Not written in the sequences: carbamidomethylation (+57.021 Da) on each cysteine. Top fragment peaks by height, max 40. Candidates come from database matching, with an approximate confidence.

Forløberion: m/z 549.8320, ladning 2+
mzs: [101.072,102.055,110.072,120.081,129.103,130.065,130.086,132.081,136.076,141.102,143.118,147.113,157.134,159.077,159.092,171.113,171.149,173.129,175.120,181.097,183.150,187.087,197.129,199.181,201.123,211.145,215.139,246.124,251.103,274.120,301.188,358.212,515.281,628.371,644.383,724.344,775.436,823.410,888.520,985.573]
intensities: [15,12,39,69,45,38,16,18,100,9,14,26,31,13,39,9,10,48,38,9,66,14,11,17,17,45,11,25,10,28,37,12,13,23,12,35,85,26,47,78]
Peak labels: 120.081: F immonium | 129.103: y1-H2O | 130.086: y1-NH3 | 147.113: y1 | 183.150: a2 | 211.145: b2 | 301.188: y3 | 358.212: internal PLF | 515.281: y5 | 628.371: y6 | 775.436: y7 | 888.520: y8 | 985.573: y9
Hits:
  IPLFLVDGPK: 0.99
Calculated mass: 1097.6485 Da; Precursor error: +0.9 ppm; Matched intensity: 46%; Source protein: EF-hand domain-containing protein (Tb10.6k15.2540, Q38AG4); Protein positions: 248-257; Organism: Trypanosoma brucei; Residues the ladder does not order: V6-D7, G8-P9

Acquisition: Sampled organism(s): Trypanosoma brucei. Experimental condition: material: cells; time: bloodstream form. The protein sample was treated with trypsin for digestion. Measured on Q Exactive. Fragments with a clear isotope pattern were recalculated as singly charged ions.